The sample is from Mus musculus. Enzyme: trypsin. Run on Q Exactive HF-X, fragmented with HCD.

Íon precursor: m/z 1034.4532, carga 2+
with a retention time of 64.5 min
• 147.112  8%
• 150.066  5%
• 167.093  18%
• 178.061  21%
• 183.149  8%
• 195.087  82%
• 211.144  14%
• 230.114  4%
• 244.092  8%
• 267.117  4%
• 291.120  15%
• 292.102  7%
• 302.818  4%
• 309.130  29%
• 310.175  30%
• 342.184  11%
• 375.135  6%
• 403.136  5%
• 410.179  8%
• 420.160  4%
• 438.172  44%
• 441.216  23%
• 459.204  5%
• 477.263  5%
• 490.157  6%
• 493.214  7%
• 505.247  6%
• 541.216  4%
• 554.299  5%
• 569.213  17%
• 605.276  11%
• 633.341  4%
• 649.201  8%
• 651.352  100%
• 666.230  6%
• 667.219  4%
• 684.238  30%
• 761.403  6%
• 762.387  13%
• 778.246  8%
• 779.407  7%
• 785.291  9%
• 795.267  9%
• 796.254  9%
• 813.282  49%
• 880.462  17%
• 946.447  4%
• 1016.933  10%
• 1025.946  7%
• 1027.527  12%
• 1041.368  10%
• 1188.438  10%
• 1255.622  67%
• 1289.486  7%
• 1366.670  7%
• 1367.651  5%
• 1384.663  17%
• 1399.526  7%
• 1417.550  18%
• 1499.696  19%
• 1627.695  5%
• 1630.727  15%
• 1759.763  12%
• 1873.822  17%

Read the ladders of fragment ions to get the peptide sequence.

With m/z 1034.4532 and charge 2+, the precursor has a neutral mass of 2066.892 Da.

y-ion ladder, read starting at the C-terminus, from H2O plus a proton (19.018):
y1 147.112: +128.094 = K
y2 310.175: +163.063 = Y
y3 441.216: +131.041 = M
y4 554.299: +113.083 = L/I
y5 651.352: +97.053 = P
y6 779.407: +128.055 = Q
y7 880.462: +101.055 = T
y8 1027.527: +147.065 = F
y10 1255.622: +228.095 = possibly D + L/I, or E + V, or M + P, or N + N (order not shown)
y11 1384.663: +129.041 = E
y12 1499.696: +115.033 = D
y13 1630.727: +131.031 = M
y14 1759.763: +129.036 = E
y15 1873.822: +114.059 = N
The gap from the last y ion to the whole peptide (MH+) is 194.08, which corresponds to possibly G + H (order not shown)

From the N-terminus, the b series, with one proton (1.007) as its origin:
b2 195.087: +194.080 = possibly G + H (order not shown)
b3 309.130: +114.043 = N
b4 438.172: +129.042 = E
b5 569.213: +131.041 = M
b6 684.238: +115.025 = D
b7 813.282: +129.044 = E
b9 1041.368: +228.086 = possibly M + P, or N + N (order not shown)
b10 1188.438: +147.070 = F
b11 1289.486: +101.048 = T
b12 1417.550: +128.064 = Q
b14 1627.695: +210.145 = possibly L/I + P (order not shown)
From: last b ion; to: whole peptide (MH+ - H2O); difference: 422.19 = an open gap

Result: <gap 194.080>NEMDE<gap 228.086>FTQPLMYK, incomplete where a mass is shown. Each L may be isoleucine.

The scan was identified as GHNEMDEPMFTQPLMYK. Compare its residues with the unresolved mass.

194.080 = GH (calculated 194.080)
228.086 = PM (calculated 228.093)
Its calculated mass is 2066.890 Da, and the precursor gives 2066.892.

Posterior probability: 99%
Peak labels: y1 (147.112) | a2 (167.093) | internal PL-CO (183.149) | b2 (195.087) | internal PL (211.144) | internal TQ (230.114) | internal NE (244.092) | b3-H2O (291.120) | b3-NH3 (292.102) | b3 (309.130) | y2 (310.175) | internal PLM (342.184) | internal NEM (375.135) | a4 (410.179) | b4-H2O (420.160) | b4 (438.172) | y3 (441.216) | internal NEMD (490.157) | internal PLMY (505.247) | a5 (541.216) | y4 (554.299) | b5 (569.213) | internal PMFTQ (605.276) | y5 (651.352) | b6-H2O (666.230) | b6-NH3 (667.219) | b6 (684.238) | y6-NH3 (762.387) | y6 (779.407) | a7 (785.291) | b7-H2O (795.267) | b7-NH3 (796.254) | b7 (813.282) | y7 (880.462) | prec-NH3 2+ (1025.946) | y8 (1027.527) | b9 (1041.368) | b10 (1188.438) | y10 (1255.622) | b11 (1289.486) | y11-NH3 (1367.651) | y11 (1384.663) | b12-H2O (1399.526) | b12 (1417.550) | y12 (1499.696) | b14 (1627.695) | y13 (1630.727) | y14 (1759.763) | y15 (1873.822)